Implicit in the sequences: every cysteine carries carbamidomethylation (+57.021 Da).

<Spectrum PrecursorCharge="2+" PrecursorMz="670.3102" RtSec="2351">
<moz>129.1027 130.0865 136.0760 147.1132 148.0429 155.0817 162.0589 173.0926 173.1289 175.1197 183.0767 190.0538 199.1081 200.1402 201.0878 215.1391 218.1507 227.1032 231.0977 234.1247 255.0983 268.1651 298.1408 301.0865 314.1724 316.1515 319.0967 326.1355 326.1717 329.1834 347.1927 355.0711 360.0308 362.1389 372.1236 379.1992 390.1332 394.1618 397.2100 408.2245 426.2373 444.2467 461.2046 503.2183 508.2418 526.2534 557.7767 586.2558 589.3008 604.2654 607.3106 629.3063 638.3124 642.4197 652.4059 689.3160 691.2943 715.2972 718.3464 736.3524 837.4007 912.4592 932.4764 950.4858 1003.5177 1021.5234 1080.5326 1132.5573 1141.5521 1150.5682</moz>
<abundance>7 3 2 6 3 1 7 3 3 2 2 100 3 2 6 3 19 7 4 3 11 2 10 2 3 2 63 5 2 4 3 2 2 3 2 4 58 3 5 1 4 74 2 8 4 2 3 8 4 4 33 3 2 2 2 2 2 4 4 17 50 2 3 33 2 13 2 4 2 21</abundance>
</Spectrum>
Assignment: [+42.0106]-M[+15.9949]EALTEYPEAK 99%
Molecular formula: C58H90N12O22S | Calculated monoisotopic mass: 1338.6013 Da | Error: +3.4 ppm | Bond coverage: 10 of 10 | Protein match: Cyclic nucleotide-gated channel alpha-3 (CNGA3, Q16281) | Neutral mass: 1338.606 Da
Fragment matches: y1-H2O = 129.1027, y1-NH3 = 130.0865, imm(Y) = 136.0760, y1 = 147.1132, a1 = 162.0589, int(EA-CO) = 173.0926, int(EA-H2O) = 183.0767, b1 = 190.0538, int(PE-CO) = 199.1081, y2-H2O = 200.1402, int(EA) = 201.0878, int(LT) = 215.1391, y2 = 218.1507, int(PE) = 227.1032, int(TE) = 231.0977, b2-CH4SO = 255.0983, int(PEA) = 298.1408, b2-H2O = 301.0865, int(EAL) = 314.1724, b2 = 319.0967, b3-CH4SO = 326.1355, y3-H2O = 329.1834, y3 = 347.1927, a3 = 362.1389, b3-H2O = 372.1236, b3 = 390.1332, int(TEY) = 394.1618, y4-H2O = 426.2373, y4 = 444.2467, int(YPEA) = 461.2046, b4 = 503.2183, b5-H2O = 586.2558, y5-H2O = 589.3008, b5 = 604.2654, y5 = 607.3106, p-CH4SO 2+ = 638.3124, b6-H2O = 715.2972, y6-H2O = 718.3464, y6 = 736.3524, y7 = 837.4007, y8-H2O = 932.4764, y8 = 950.4858, y9-H2O = 1003.5177, y9 = 1021.5234, y10-H2O = 1132.5573, y10 = 1150.5682

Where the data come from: The biological material was derived from Homo sapiens. Fragmentation by HCD.